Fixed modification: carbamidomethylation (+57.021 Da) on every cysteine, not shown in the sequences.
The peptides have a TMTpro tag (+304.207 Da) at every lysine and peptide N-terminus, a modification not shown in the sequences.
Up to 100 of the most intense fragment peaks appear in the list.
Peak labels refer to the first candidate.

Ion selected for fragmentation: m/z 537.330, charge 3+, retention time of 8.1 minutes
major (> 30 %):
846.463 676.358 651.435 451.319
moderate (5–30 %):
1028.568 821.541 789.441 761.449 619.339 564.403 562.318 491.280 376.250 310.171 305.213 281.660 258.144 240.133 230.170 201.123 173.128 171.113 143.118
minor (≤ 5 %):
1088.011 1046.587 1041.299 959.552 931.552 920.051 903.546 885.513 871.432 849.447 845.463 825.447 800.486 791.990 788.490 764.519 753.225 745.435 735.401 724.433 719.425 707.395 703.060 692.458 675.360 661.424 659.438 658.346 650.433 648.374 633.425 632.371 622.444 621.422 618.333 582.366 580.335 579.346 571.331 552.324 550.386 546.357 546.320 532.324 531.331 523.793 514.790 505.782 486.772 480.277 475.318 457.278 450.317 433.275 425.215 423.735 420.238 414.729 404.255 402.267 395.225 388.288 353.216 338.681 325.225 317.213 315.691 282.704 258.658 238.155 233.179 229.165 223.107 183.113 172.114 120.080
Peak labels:
451.319 → y1
564.403 → y2
282.704 → y2^2
651.435 → y3
764.519 → y4
821.541 → y5
376.250 → b1
491.280 → b2
562.318 → b3
619.339 → b4
676.358 → b5
789.441 → b6
846.463 → b7
959.552 → b8
1046.587 → b9
633.425 → y3-18
317.213 → y3-18^2
402.267 → y5-18^2
658.346 → b5-18
1028.568 → b9-18
761.449 → a6
931.552 → a8
531.331 → precursor-18^3
143.118 → internal GL-28
171.113 → internal GL
173.128 → internal IS-28
183.113 → internal IS-18
201.123 → internal IS
240.133 → internal GIS-18
258.144 → internal GIS
305.213 → intact tag
172.114 → internal GL iso1
Suggested sequence: ADAGGLGISIK 0.99
Modifications: only the fixed ones | Formula: C59[13C]14H126N14[15N]4O21 | Calculated mass: 1608.9696 Da | Protein match: Alpha-1-syntrophin (SNTA1, Q13424) | Precursor neutral mass: 1608.968 Da

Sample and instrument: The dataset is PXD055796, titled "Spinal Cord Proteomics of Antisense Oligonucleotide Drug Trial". In terms of species, the sample is from Homo sapiens. Peptides were produced with trypsin as the protease. Acquisition details: instrument Orbitrap Astral, fragmentation HCD.